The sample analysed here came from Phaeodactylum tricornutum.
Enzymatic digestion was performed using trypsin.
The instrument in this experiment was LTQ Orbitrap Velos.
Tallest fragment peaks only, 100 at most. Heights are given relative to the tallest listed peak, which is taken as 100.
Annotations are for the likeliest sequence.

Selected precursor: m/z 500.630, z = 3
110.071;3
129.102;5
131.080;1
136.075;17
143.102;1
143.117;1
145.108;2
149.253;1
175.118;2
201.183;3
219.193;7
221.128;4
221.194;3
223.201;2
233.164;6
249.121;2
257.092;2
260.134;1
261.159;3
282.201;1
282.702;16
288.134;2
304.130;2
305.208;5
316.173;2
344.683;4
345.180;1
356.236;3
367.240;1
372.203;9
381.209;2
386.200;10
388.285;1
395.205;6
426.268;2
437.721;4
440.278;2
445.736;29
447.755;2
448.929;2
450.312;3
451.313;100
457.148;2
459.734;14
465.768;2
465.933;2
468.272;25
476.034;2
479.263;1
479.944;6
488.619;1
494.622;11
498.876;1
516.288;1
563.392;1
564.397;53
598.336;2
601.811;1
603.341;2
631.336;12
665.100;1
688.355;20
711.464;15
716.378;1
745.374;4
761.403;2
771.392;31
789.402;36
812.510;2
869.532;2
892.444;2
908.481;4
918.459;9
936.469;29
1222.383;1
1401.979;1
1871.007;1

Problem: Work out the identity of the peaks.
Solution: 136.075 (Y immonium), 221.128 (internal TF-CO), 233.164 (internal FL-CO), 249.121 (internal TF), 261.159 (internal FL), 282.702 (y2++), 305.208 (cleaved tag), 356.236 (y3++), 426.268 (y5-H2O++), 440.278 (a1), 451.313 (y1), 468.272 (b1), 494.622 (p-H2O+++), 564.397 (y2), 603.341 (a2), 631.336 (b2), 688.355 (b3), 711.464 (y3), 761.403 (a4), 771.392 (b4-H2O), 789.402 (b4), 812.510 (y4), 869.532 (y5), 918.459 (b5-H2O), 936.469 (b5)

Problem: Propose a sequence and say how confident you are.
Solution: [+304.2054]-YYGTFLK[+304.2054]
Match confidence: 0.99
Alternative assignments: none close

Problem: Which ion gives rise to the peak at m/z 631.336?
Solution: m/z 631.336, ion b2, the first 2 residues (YY), charge 1+.

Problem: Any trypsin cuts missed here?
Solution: Missed sites: 0.